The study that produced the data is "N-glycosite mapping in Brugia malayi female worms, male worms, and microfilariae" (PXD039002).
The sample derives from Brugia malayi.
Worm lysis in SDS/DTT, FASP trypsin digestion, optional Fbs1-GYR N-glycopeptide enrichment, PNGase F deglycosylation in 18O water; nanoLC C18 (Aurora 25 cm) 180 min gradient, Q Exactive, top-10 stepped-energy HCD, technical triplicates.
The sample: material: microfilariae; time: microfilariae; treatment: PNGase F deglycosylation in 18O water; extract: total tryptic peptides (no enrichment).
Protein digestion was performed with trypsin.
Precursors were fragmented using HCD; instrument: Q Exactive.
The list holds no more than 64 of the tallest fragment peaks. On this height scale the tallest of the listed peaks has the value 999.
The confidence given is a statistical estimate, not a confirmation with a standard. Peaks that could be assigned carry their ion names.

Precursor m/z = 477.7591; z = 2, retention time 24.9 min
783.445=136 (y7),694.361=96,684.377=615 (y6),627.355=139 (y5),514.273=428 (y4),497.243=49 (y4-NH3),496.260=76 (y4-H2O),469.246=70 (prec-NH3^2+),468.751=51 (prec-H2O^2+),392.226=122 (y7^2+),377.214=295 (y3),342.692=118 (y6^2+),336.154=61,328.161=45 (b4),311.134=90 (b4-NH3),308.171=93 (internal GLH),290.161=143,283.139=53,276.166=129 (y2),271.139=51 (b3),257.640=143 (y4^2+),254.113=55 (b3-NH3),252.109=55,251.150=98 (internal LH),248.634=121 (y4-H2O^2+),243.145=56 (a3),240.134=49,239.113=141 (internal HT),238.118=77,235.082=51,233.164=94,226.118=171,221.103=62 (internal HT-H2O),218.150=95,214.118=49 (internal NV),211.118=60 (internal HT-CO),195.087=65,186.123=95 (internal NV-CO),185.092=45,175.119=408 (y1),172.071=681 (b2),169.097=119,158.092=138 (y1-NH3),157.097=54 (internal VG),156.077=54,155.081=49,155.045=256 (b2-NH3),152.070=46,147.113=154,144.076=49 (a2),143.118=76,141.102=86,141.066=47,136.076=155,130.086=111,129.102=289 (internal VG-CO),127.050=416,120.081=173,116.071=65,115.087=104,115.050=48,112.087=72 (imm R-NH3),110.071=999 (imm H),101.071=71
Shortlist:
1) GNVGLHTTR (prob. 99%)
Modifications: none | Molecular formula: C39H67N15O13 | Precursor error: -0.7 ppm | Explained intensity: 69% | Bond coverage: 7 of 8 | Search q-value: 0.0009 | Protein match: glutamate dehydrogenase [NAD(P)(+)] (bma-gdh-1.1, A0A0K0JSW1) | Protein's organism: Brugia malayi | Measured neutral mass: 953.504 Da | Termini: one end was not made by the enzyme | Residues the ladder does not order: G1-N2